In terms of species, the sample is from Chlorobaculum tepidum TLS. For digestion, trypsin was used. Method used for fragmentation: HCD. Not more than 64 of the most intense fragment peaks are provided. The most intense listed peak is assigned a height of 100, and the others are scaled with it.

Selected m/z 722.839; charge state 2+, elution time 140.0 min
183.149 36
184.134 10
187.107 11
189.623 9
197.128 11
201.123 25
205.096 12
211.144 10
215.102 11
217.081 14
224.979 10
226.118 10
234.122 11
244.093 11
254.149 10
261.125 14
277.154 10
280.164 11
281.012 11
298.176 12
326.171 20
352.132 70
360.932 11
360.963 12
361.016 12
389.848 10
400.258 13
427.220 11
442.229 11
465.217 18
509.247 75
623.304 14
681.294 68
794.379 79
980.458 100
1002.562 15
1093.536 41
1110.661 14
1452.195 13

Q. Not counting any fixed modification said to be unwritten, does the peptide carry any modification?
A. Yes, oxidation on M3.

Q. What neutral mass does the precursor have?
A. 1443.663 Da, calculated as (m/z − 1.00728) × 2.

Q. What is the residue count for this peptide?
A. Its length is 12 residues.

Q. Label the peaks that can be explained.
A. 205.096 is b2 | 261.125 is int M(+15.99)L | 352.132 is b3 | 465.217 is b4 | 509.247 is y4 | 681.294 is y6 | 794.379 is y7 | 980.458 is y8 | 1093.536 is y9

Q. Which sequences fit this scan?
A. GFM(+15.99)LWIGDGYNR
ID confidence: confident, 99%

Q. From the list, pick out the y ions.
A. y4, y6, y7, y8 and y9.